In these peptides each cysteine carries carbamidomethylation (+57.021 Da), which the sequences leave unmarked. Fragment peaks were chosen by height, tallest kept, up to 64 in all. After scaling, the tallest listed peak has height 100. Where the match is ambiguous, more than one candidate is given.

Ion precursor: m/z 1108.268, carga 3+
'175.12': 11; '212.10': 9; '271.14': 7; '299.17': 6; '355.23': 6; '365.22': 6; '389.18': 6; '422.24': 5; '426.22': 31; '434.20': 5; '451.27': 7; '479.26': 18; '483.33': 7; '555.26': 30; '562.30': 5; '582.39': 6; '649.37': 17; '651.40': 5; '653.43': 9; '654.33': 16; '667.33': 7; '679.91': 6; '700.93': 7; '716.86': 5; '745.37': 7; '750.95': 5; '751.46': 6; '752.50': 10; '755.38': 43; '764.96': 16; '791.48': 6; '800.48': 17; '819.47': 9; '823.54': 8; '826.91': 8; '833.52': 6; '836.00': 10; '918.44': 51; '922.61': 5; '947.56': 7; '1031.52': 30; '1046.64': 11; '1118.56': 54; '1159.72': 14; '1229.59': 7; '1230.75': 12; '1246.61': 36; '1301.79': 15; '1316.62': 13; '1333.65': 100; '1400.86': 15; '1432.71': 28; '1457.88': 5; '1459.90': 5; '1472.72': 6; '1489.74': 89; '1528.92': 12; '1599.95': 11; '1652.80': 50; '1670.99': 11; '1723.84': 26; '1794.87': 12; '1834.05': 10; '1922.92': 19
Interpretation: GGPPGLGIGLKVLAAVGAAAYGVSQSLYTVEGGHR [99%]
Modifications: none
Explained intensity: 91%
Backbone bonds with an ion: 26 of 34
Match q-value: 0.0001
Measured neutral mass: 3321.782 Da
Residues whose order the peaks leave open: G1-P3, P4-L6, G7-I8, G9-L10, G32-H34
Interpreted peaks: y1+ at 175.12, b3+ at 212.10, int GAAA at 271.14, int AAVG at 299.17, int VLAA at 355.23, int PPGL at 365.22, int PPGLG at 422.24, y4+ at 426.22, a6+ at 451.27, b6+ at 479.26, y5+ at 555.26, b8+ at 649.37, b15++ at 651.40, y6+ at 654.33, y12++ at 667.33, b16++ at 700.93, y13++ at 716.86, y14++ at 745.37, y7+ at 755.38, b18++ at 764.96, b19++ at 800.48, b10+ at 819.47, y15++ at 826.91, b20++ at 836.00, y8+ at 918.44, b11+ at 947.56, y9+ at 1031.52, b12+ at 1046.64, y10+ at 1118.56, b13+ at 1159.72, y11-NH3+ at 1229.59, b14+ at 1230.75, y11+ at 1246.61, b15+ at 1301.79, y12-NH3+ at 1316.62, y12+ at 1333.65, b16+ at 1400.86, y13+ at 1432.71, b17+ at 1457.88, y14-NH3+ at 1472.72, y14+ at 1489.74, b18+ at 1528.92, b19+ at 1599.95, y15+ at 1652.80, b20+ at 1670.99, y16+ at 1723.84, y17+ at 1794.87, b21+ at 1834.05, y19+ at 1922.92

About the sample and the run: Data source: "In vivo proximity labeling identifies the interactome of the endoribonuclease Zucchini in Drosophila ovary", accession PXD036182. Species: Drosophila melanogaster. Sample conditions: material: ovary; genotype: transgenic Zucchini-TurboID; treatment: bait: Zucchini-TurboID; extract: streptavidin-enriched biotinylated peptides. Peptides were generated by digestion with trypsin. Which instrument and fragmentation? Orbitrap Eclipse and HCD.